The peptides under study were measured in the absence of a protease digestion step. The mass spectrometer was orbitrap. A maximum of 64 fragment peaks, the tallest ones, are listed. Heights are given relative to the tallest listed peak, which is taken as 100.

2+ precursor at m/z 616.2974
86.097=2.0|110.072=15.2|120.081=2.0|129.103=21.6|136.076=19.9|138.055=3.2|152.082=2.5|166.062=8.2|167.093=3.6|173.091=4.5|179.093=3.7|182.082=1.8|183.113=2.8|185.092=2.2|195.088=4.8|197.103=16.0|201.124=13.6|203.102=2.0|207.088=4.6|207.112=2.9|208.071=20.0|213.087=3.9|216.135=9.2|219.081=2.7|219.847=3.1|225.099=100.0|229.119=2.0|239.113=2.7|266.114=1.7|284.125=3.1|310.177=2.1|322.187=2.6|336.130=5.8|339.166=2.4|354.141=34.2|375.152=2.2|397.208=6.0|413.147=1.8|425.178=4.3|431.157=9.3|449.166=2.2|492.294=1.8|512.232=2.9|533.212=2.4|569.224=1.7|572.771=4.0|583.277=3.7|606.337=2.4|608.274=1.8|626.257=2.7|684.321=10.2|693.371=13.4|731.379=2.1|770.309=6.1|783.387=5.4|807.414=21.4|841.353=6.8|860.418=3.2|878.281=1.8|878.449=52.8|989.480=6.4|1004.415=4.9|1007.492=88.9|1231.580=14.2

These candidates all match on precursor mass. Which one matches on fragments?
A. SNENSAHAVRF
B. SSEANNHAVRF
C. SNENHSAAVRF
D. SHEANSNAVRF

It is D, SHEANSNAVRF. Matched b and y ions: 3 for A, 4 for B, 3 for C and 11 for D.

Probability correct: 99%
Fragment annotation: 322.187 y2, 492.294 y4, 606.337 y5, 693.371 y6, 807.414 y7, 878.449 y8, 1007.492 y9, 225.099 b2, 354.141 b3, 425.178 b4, 626.257 b6, 989.480 y9-H2O, 207.088 b2-H2O, 336.130 b3-H2O, 197.103 a2, 1231.580 parent, 110.072 imm(H), 120.081 imm(F)
Likely interfering peptide: ETAM[Oxidation]VTADSKY (2+, m/z 616.28): 182.082 y1, 310.177 y2, 397.208 y3, 512.232 y4, 583.277 y5, 684.321 y6, 783.387 y7